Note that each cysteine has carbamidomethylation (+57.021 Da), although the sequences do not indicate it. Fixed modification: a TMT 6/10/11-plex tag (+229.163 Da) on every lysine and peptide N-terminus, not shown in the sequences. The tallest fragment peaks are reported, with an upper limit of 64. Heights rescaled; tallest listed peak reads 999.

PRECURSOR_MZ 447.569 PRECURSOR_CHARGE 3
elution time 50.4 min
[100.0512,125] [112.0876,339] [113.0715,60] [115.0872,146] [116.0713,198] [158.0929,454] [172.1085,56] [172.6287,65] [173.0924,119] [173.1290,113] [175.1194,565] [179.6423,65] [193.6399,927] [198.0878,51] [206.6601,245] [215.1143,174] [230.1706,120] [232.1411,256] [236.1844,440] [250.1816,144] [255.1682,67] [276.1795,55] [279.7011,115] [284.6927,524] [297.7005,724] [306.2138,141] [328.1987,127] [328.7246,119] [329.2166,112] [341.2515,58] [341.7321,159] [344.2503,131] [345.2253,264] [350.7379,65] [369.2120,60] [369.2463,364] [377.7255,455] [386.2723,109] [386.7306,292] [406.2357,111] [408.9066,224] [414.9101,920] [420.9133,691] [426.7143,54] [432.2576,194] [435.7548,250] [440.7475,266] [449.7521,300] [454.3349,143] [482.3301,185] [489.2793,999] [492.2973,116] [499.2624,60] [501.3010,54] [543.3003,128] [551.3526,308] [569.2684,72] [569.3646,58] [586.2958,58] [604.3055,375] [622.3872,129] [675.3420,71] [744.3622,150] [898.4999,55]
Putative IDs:
* RLS(ph)ADGSLGR (confidence 0.99)
Modifications: phosphorylation on S3
Explained intensity: 54%
Backbone bonds with an ion: 9 of 9
Protein match: Ras and Rab interactor 1 (Rin1, Q921Q7)
Precursor neutral mass: 1339.685 Da
Fragment ions: 112.0876: imm R-NH3, 158.0929: y1-NH3, 175.1194: y1, 193.6399: b1^2+, 215.1143: y2-NH3, 230.1706: tag ion, 232.1411: y2, 250.1816: b2^2+, 284.6927: b3-H3PO4^2+, 328.1987: y3-NH3, 345.2253: y3, 377.7255: b5-H3PO4^2+, 386.2723: b1, 406.2357: b6-H3PO4^2+, 414.9101: precursor-H3PO4^3+, 426.7143: b5^2+, 432.2576: y4, 449.7521: b7-H3PO4^2+, 482.3301: b2-NH3, 489.2793: y5, 586.2958: y6-H2O, 604.3055: y6, 675.3420: y7, 744.3622: y8-H3PO4, 898.4999: b7-H3PO4

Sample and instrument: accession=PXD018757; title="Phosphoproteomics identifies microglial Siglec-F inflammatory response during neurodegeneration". The analysed material came from Mus musculus. Experimental condition: method: TMT labelled, phosphopeptide enrichment, LC-MS/MS. Peptides were generated by digestion with trypsin. The method of fragmentation was HCD.